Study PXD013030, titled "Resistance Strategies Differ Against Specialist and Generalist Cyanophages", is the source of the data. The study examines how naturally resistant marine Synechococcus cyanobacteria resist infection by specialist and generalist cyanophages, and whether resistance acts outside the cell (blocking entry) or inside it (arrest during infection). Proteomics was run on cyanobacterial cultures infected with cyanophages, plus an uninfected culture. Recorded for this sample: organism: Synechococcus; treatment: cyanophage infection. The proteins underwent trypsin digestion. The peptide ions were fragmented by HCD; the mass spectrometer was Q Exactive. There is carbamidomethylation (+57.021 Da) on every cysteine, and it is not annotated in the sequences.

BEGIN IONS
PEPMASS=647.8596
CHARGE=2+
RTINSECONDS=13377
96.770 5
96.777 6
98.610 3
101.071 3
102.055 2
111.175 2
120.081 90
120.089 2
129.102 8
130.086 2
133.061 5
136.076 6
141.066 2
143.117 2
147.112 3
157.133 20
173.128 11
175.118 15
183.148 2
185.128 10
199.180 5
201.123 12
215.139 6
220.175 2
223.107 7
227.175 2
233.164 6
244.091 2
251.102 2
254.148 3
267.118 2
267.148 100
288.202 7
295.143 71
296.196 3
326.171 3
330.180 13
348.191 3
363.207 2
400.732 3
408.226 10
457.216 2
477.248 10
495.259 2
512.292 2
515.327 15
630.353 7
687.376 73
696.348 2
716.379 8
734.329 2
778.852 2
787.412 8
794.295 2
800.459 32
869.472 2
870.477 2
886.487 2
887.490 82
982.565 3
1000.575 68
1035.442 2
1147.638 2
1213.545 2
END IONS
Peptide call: FFLSLGDNLLR (99%)
Formula: C61H95N15O16
Calculated monoisotopic mass: 1293.7081 Da
Share of listed intensity explained: 80%
Bonds covered: 9 of 10
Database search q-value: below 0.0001
Neutral mass: 1293.705 Da
Residues the ladder does not order: N8-L9
Identified fragments: 267.148 is a(2) | 120.081 is imm(F) | 887.490 is y(8) | 687.376 is y(6) | 295.143 is b(2) | 1000.575 is y(9) | 800.459 is y(7) | 515.327 is y(4) | 175.118 is y(1) | 330.180 is internal FLS-H2O | 201.123 is internal LS | 173.128 is internal LS-CO | 477.248 is b(4)-H2O | 408.226 is b(3) | 630.353 is y(5) | 288.202 is y(2) | 199.180 is internal LL-CO | 348.191 is internal FLS | 982.565 is y(9)-H2O | 400.732 is y(7)^2+ | 495.259 is b(4) | 1147.638 is y(10) | 869.472 is y(8)-H2O | 227.175 is internal LL